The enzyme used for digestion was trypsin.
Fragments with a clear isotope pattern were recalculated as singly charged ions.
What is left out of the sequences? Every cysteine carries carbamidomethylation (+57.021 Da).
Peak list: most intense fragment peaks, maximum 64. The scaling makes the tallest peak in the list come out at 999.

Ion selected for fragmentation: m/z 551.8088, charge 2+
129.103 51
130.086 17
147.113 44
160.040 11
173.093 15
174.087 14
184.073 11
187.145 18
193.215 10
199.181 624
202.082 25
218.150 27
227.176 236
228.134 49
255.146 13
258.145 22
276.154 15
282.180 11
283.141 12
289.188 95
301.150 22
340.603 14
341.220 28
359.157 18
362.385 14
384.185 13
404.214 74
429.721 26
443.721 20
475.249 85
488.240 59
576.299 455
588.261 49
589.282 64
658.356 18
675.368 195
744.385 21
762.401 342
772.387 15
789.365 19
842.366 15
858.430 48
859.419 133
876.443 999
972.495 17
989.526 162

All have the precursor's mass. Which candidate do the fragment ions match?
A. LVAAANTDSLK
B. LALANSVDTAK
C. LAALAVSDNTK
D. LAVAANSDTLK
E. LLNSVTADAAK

E: LLNSVTADAAK.

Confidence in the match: near certain
Assigned peaks:
| m/z | ion |
|---|---|
| 129.10 | y1-H2O+ |
| 130.09 | y1-NH3+ |
| 147.11 | y1+ |
| 173.09 | internal-TA |
| 174.09 | internal-NS-CO |
| 184.07 | internal-NS-H2O |
| 199.18 | a2+ |
| 202.08 | internal-NS |
| 218.15 | y2+ |
| 227.18 | b2+ |
| 228.13 | internal-LN |
| 283.14 | internal-NSV-H2O |
| 289.19 | y3+ |
| 301.15 | internal-NSV |
| 341.22 | b3+ |
| 359.16 | internal-TADA |
| 404.21 | y4+ |
| 429.72 | y9-H2O++ |
| 475.25 | y5+ |
| 576.30 | y6+ |
| 675.37 | y7+ |
| 744.39 | y8-H2O+ |
| 762.40 | y8+ |
| 858.43 | y9-H2O+ |
| 859.42 | y9-NH3+ |
| 876.44 | y9+ |
| 972.50 | y10-NH3+ |
| 989.53 | y10+ |